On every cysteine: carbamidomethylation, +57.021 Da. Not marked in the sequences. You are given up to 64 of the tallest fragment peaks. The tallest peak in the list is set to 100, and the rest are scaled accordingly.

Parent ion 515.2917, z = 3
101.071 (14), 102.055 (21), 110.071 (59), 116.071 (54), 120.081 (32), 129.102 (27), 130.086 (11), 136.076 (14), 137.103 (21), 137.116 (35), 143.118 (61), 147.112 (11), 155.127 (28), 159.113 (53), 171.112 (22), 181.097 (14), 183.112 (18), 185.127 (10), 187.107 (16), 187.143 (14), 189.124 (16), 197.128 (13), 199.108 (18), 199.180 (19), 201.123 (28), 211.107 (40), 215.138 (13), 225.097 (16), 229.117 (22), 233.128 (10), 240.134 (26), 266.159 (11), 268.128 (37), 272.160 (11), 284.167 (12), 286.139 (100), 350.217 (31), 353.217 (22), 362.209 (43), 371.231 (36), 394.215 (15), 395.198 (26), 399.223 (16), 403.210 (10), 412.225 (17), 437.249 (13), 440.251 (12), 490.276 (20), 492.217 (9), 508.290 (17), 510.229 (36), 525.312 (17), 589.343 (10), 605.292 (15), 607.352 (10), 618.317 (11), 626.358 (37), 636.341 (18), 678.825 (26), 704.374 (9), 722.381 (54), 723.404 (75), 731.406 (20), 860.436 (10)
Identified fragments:
* 155.13 = y1
* 284.17 = y2
* 412.23 = y3
* 525.31 = y4
* 626.36 = y5
* 723.40 = y6
* 362.21 = y6²⁺
* 350.22 = b3
* 437.25 = b4
* 508.29 = b5
* 607.35 = b6
* 722.38 = b7
* 137.12 = y1-H2O
* 266.16 = y2-H2O
* 394.22 = y3-H2O
* 395.20 = y3-NH3
* 490.28 = b5-H2O
* 589.34 = b6-H2O
* 704.37 = b7-H2O
* 286.14 = internal-AVD
* 440.25 = internal-PTIQ
* 101.07 = imm(Q)
* 102.06 = imm(E)
* 110.07 = imm(H)
Ranked matches:
- LVHSAVDVPTIQEK[Label:13C(6)15N(2)], 99%
Mods: a heavy SILAC label on K14; Formula: C62[13C]6H114N16[15N]2O22; Theoretical neutral mass: 1542.8497 Da; Error: +2.3 ppm; Explained intensity: 44%; Protein match: Zinc finger MYND domain-containing protein 11 (ZMYND11, Q15326); Protein positions: 191-204; Species: Homo sapiens; Neutral mass: 1542.853 Da; Order not fixed by the main ion series: L1-H3

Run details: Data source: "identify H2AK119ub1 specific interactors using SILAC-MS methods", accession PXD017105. organism=Homo sapiens. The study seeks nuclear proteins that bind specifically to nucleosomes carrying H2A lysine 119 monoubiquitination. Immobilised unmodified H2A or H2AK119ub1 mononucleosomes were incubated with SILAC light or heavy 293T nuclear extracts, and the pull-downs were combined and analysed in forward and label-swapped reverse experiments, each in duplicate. Recorded for this sample: strain: HEK293T; material: nuclear extract pull-down; extract: mononucleosome pull-down, in-gel digest; bait: H2AK119ub1 mononucleosome and unmodified H2A mononucleosome mixed. Cleavage enzyme: trypsin. Acquisition details: instrument Q Exactive, fragmentation HCD.